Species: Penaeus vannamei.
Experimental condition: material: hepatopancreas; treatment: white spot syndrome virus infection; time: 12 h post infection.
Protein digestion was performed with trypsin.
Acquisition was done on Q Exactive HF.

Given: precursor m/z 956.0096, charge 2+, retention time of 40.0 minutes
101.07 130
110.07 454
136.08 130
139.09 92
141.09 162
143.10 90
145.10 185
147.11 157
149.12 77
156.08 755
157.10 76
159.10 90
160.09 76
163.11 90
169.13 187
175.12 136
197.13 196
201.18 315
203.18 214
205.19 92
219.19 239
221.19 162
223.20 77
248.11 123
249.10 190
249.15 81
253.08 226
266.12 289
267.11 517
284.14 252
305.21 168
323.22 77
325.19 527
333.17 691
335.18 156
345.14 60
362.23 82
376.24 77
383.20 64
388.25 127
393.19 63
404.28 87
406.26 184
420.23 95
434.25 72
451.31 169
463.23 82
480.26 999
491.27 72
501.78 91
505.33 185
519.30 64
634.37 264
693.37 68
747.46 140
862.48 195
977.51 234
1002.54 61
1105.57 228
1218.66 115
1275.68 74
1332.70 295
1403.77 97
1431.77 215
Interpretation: (itraq8)-TVELDDQLGGVPVQH, 99%
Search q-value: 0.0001
Protein: Gelsolin (C7M84_011321, A0A3R7MUZ7)
Taxon: Penaeus vannamei
Neutral mass: 1910.005 Da
Peptide ends: one end was not made by the enzyme
Fragment annotation:
  480.26 y4
  156.08 y1
  325.19 int PVQ
  267.11 y2-NH3
  110.07 imm. H
  1332.70 b10
  266.12 y2-H2O
  634.37 b3
  284.14 y2
  977.51 b6
  1105.57 b7
  1431.77 b11
  197.13 int VP
  862.48 b5
  169.13 int VP-CO
  505.33 b2
  406.26 b1
  747.46 b4
  101.07 imm. Q
  1218.66 b8
  1403.77 a11
  463.23 y4-NH3
  157.10 int GV
  1275.68 b9
  693.37 y7
  383.20 y3